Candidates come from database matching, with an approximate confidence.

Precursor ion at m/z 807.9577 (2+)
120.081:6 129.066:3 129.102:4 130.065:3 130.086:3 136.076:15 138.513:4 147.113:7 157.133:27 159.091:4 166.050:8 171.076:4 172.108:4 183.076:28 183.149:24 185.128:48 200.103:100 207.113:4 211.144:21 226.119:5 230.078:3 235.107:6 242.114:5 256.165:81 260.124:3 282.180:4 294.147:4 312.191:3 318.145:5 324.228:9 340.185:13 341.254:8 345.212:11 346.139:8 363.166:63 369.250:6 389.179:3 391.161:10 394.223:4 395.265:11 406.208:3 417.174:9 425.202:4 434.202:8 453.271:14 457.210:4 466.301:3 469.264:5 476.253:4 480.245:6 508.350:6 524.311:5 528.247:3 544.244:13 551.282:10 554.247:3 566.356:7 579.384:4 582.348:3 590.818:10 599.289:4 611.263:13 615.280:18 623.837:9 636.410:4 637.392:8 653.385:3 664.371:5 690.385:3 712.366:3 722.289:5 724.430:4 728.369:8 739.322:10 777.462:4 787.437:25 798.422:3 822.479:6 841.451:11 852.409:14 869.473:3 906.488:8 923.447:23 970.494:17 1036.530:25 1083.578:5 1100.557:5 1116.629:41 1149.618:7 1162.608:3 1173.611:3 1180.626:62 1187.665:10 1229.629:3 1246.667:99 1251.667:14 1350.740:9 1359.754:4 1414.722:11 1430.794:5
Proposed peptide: AIALPIIALQGEYDK (confidence 99%)
Formula: C75H123N17O22
Calculated mass: 1613.9029 Da
Backbone bonds with an ion: 12 of 14
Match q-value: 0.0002
Protein match: Putative cation efflux system protein CzcC (PBR_0131, D8DXU6)
Location: 247-261
Taxon: Segatella baroniae
Peaks accounted for:
129.102	y1-18
130.086	y1-17
136.076	Imm-Y
147.113	y1
157.133	a2
185.128	b2
256.165	b3
282.180	internal ALP
324.228	internal LPI
341.254	a4
369.250	b4
395.265	internal IALP
425.202	y3
466.301	b5
508.350	internal PIIAL
554.247	y4
579.384	b6
611.263	y5
623.837	y11(2+)
636.410	internal PIIALQ
739.322	y6
852.409	y7
923.447	y8
1036.530	y9
1149.618	y10
1229.629	y11-17
1246.667	y11
1359.754	y12
1430.794	y13
Probable co-eluting peptide: AQYAPIELIASYM(+15.99)K, charge 2, m/z 807.41; its peaks: b2 200.103, y2 294.147, b3 363.166, b4 434.202, y3 457.210, y4 544.244, y5 615.280, y6 728.369, y7 841.451, y8 970.494, y9 1083.578, y10 1180.626, y11 1251.667, y12 1414.722

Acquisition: Source species: Segatella baroniae B14. Recorded for this sample: strain: B14; material: cells; medium: M2-B. The sample was digested using trypsin. The peptide ions were fragmented by HCD; the mass spectrometer was Q Exactive HF.